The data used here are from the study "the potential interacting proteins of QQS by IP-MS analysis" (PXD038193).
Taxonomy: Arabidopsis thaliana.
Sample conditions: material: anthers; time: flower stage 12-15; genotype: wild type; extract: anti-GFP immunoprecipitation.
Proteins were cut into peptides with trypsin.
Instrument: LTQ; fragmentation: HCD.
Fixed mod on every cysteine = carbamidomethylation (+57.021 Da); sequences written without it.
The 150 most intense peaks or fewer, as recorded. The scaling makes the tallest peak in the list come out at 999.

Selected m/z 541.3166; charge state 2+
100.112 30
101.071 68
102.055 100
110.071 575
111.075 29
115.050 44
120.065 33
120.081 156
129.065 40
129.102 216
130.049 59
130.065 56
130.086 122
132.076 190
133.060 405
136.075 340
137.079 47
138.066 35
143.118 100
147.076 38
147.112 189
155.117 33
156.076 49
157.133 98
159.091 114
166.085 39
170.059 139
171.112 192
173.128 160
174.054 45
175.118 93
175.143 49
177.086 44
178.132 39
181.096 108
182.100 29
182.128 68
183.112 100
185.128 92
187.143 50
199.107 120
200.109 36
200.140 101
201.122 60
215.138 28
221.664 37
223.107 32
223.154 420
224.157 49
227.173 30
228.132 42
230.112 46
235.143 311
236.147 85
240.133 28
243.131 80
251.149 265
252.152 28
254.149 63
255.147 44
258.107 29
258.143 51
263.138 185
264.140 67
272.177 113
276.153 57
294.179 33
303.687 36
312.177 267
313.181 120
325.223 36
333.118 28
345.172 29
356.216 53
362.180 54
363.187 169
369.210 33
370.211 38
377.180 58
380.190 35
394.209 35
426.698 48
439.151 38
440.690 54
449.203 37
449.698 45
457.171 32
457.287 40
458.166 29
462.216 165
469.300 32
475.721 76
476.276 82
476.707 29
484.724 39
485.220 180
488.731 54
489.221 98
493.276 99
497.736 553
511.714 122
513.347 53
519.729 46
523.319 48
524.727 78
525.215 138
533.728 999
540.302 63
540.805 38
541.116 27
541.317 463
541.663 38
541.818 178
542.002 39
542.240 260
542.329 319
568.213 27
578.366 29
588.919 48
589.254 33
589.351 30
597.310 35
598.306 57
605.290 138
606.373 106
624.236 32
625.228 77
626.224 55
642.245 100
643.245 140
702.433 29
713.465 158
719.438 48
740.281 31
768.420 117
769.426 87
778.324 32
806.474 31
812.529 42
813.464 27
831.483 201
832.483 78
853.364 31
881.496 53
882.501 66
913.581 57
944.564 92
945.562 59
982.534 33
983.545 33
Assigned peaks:
110.071 → immonium H
541.317 → precursor++
223.154 → a_2+
251.149 → b_2+
129.102 → y_1-H2O+
831.483 → y_7+
147.112 → y_1+
541.818 → precursor++ 13C
363.187 → y_3+
130.086 → y_1-NH3+
606.373 → b_5+
102.055 → immonium E
493.276 → b_4+
944.564 → y_8+
476.276 → y_4+
832.483 → y_7+ 13C
945.562 → y_8+ 13C
276.153 → y_2+
362.180 → b_3-H2O+
356.216 → int. IEL
258.143 → y_2-H2O+
224.157 → a_2+ 13C
719.438 → b_6+
303.687 → b_5++
380.190 → b_3+
469.300 → int. IELI
806.474 → b_7+
589.351 → y_5+
111.075 → immonium H 13C
578.366 → a_5+
702.433 → y_6+
345.172 → y_3-H2O+
252.152 → b_2+ 13C
813.464 → y_7-H2O+
Peptide candidates: {"HIELILSEK": "near certain"}
Formula: C49H84N12O15; Calculated mass: 1080.6179 Da; Precursor mass error: +0.7 ppm; Bonds covered: 8 of 8; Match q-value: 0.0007; Observed mass: 1080.619 Da; Specificity: one end was not made by the enzyme; Order taken from the database: none